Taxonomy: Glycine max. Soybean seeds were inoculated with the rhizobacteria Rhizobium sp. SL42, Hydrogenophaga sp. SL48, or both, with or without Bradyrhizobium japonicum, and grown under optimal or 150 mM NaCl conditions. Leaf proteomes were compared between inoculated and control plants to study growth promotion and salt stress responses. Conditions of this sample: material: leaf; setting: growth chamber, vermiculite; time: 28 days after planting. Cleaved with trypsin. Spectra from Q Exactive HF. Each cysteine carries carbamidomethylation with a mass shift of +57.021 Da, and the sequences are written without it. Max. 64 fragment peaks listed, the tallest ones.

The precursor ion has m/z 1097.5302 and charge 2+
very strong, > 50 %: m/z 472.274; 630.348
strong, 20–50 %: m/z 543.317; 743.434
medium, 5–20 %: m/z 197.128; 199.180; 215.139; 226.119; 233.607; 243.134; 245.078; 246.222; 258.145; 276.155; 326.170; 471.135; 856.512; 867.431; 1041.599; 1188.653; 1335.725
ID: ELEDNEEFFNALISAPVEK (0.85)
Modifications: none | Chemical formula: C98H148N22O35 | Calculated mass: 2193.0477 Da | Observed mass: 2193.046 Da
Ions assigned:
276.16  y2
472.27  y4
543.32  y5
630.35  y6
743.43  y7
856.51  y8
1041.60  y10
1188.65  y11
1335.73  y12
243.13  b2
258.15  y2-H2O
215.14  a2
197.13  int PV
245.08  int ED
326.17  int PVE